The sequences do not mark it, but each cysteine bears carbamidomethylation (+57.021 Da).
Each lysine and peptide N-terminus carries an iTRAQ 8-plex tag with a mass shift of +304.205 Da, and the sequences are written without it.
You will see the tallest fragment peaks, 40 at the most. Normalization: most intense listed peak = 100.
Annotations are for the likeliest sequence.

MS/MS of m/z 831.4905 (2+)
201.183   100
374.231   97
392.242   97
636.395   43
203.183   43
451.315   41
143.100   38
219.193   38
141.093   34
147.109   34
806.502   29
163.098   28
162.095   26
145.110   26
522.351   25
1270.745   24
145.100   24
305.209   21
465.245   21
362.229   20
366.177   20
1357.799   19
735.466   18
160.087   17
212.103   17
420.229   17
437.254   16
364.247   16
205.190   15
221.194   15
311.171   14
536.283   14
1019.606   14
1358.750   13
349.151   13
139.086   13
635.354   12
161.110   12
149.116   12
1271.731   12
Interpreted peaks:
451.315 → y1+ +K
522.351 → y2+ +A
636.395 → y3+ +N
735.466 → y4+ +V
806.502 → y5+ +A
1019.606 → y7+ +NV
1270.745 → y10+ +PGP
392.242 → b1+ +S
364.247 → a1+
311.171 → int. PNV
366.177 → int. PGPN
465.245 → int. PGPNV
536.283 → int. PGPNVA
305.209 → cleaved tag
Top hit: SPGPNVAVNAK, probability 0.99
Mods: only the fixed ones
Chemical formula: C59[13C]14H124N20[15N]2O21
Calculated monoisotopic mass: 1660.9722 Da
Intensity explained: 36%
Cleavages seen: 7 of 10
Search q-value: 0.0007
Observed mass: 1660.966 Da
Stretches of unproven order: P2-P4, N5-V6

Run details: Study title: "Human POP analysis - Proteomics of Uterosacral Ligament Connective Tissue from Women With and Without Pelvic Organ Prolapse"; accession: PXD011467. Derived from Homo sapiens. Conditions of this sample: material: uterosacral ligament connective tissue. Protease used: trypsin. Spectra from Q Exactive.